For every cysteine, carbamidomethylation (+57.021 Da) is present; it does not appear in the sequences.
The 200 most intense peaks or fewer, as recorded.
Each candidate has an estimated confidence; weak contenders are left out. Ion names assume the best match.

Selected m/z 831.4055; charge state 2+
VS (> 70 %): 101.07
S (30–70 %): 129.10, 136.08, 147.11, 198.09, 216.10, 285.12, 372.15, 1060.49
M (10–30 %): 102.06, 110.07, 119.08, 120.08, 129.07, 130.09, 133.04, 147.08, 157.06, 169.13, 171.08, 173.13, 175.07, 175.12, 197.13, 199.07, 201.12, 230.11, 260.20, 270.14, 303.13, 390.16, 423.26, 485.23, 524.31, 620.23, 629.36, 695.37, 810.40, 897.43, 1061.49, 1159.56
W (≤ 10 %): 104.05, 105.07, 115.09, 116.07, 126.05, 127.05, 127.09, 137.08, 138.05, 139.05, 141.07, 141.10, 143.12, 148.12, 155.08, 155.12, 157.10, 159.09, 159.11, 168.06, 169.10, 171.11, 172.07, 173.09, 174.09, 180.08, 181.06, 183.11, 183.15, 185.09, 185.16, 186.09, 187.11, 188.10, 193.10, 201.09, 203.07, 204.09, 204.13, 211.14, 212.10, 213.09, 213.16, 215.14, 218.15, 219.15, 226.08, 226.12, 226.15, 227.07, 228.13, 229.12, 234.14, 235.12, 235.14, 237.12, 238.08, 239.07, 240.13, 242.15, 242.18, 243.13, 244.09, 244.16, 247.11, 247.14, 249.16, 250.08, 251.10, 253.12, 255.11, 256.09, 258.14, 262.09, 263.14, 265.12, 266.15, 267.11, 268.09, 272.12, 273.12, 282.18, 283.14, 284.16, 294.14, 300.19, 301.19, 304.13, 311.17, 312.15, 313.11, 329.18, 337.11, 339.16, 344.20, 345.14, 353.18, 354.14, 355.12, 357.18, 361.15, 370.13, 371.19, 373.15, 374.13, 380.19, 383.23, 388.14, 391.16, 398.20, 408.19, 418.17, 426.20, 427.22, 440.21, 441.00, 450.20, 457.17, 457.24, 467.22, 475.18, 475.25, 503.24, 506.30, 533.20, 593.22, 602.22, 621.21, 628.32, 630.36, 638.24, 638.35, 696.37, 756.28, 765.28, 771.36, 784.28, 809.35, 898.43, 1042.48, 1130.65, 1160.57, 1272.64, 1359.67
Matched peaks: imm Q at 101.07, y1-H2O at 129.10, y1-NH3 at 130.09, imm Y at 136.08, imm Y isotope at 137.08, a2 at 147.08, y1 at 147.11, y1 isotope at 148.12, b2-H2O at 157.06, b2 at 175.07, y2-H2O at 242.18, internal-GNT-H2O at 255.11, y2 at 260.20, internal-GNT at 273.12, internal-SLV-H2O at 282.18, b3-H2O at 285.12, internal-SLV at 300.19, b3 at 303.13, b3 isotope at 304.13, internal-QSL-H2O at 311.17, internal-QSL at 329.18, b4-H2O at 372.15, b4-H2O isotope at 373.15, internal-SDGN at 374.13, internal-DGNT at 388.14, b4 at 390.16, b4 isotope at 391.16, y3 at 423.26, y8-H2O²⁺ at 440.21, a5 at 475.25, b5-H2O at 485.23, b5 at 503.24, y4-H2O at 506.30, y4 at 524.31, y11-NH3²⁺ at 628.32, y5 at 638.35, y6 at 695.37, y6 isotope at 696.37, y7 at 810.40, y8 at 897.43, y8 isotope at 898.43, y9-H2O at 1042.48, y9 at 1060.49, y9 isotope at 1061.49, y10 at 1159.56, y10 isotope at 1160.57, y11 at 1272.64, y12 at 1359.67
Best candidate: SSQSLVYSDGNTYLK
Estimated probability: 0.99
Runners-up: none close
Formula: C72H112N18O27
Calculated mass: 1660.7944 Da
Bond coverage: 13 of 14
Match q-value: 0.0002
Order not fixed by the main ion series: none

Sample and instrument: Origin (species): Rattus norvegicus. The study defines the protein composition of scent marks deposited by female rats and compares it with voided urine and clitoral gland extracts to identify the tissue origin of scent proteins. Samples come from Brown Norway and Wistar Han laboratory females and from wild-caught females, and were analysed by label-free quantitative proteomics. Experimental condition: method: nanoLC-MS/MS, data-dependent acquisition, label-free. Proteolysis was carried out with trypsin.